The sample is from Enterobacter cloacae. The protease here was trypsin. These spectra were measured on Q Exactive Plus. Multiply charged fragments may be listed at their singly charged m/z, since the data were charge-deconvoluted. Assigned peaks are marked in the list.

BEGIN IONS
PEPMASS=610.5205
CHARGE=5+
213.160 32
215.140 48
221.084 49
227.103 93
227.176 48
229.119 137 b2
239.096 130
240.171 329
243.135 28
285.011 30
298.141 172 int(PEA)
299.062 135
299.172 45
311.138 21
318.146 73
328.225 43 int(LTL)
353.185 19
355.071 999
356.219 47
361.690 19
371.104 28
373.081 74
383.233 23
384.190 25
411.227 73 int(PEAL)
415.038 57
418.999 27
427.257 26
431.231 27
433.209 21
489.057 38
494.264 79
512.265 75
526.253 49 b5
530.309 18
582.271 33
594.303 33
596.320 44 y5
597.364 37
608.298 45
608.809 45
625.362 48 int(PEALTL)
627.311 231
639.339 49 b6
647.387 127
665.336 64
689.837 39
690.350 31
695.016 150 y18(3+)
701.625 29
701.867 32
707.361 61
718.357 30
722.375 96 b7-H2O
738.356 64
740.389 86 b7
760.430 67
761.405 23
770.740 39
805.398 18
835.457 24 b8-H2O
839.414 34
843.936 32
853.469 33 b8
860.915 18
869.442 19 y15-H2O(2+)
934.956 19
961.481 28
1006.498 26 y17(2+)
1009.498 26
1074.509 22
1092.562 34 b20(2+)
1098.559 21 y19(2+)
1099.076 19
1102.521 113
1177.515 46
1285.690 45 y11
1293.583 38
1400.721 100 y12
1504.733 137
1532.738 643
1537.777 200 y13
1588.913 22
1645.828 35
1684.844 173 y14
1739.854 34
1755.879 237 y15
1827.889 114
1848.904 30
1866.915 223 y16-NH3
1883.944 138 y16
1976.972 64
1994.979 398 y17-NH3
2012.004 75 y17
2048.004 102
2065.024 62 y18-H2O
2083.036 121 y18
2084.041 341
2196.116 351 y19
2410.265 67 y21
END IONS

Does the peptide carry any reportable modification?
The answer is no.

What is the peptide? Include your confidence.
* VEPEALTLLAQQAFHDAAFMLRPSHQK (high, 99%)

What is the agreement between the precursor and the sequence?
The m/z calculates to 610.5203, so the error is +0.3 ppm.